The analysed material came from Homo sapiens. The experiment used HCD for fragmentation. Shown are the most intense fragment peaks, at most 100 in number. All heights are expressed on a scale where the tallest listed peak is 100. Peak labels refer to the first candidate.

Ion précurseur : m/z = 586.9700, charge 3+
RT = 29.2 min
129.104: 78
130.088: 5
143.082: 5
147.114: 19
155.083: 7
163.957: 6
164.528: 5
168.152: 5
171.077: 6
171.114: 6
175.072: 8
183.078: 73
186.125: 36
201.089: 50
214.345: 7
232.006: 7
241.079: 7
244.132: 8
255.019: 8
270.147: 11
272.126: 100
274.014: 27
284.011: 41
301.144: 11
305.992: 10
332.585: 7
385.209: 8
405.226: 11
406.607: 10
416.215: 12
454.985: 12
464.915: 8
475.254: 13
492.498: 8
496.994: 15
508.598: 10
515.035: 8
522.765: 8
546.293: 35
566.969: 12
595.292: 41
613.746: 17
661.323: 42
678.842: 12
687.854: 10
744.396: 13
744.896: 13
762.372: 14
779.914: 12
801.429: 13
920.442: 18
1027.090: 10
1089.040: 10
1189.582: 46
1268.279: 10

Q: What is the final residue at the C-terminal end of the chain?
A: Lysine, i.e. K.

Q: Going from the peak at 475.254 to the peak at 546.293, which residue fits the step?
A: The difference is 71.039, which corresponds to alanine (A), residue mass 71.037.

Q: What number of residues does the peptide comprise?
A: The peptide has 19 residues.

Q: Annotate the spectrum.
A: y_1-H2O at 129.10 | y_1-NH3 at 130.09 | internal-AA at 143.08 | y_1 at 147.11 | internal-LG at 171.11 | b_2-H2O at 183.08 | internal-GK at 186.13 | b_2 at 201.09 | a_3 at 244.13 | internal-PTA at 270.15 | b_3 at 272.13 | b_4 at 385.21 | y_5 at 475.25 | y_6 at 546.29 | y_13++ at 595.29 | y_7 at 661.32 | y_15-H2O++ at 678.84 | y_15++ at 687.85 | y_16++ at 744.40 | y_16++ isotope at 744.90 | y_8 at 762.37 | y_17++ at 779.91 | y_10 at 920.44 | y_13 at 1189.58

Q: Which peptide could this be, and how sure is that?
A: (+42.01)-SAALGKPTAGTTDAGEAAK
Probability: 0.99

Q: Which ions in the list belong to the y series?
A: y1, y5, y6, y7, y8, y10, y13, y15, y16 and y17.

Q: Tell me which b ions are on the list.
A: b2, b3 and b4.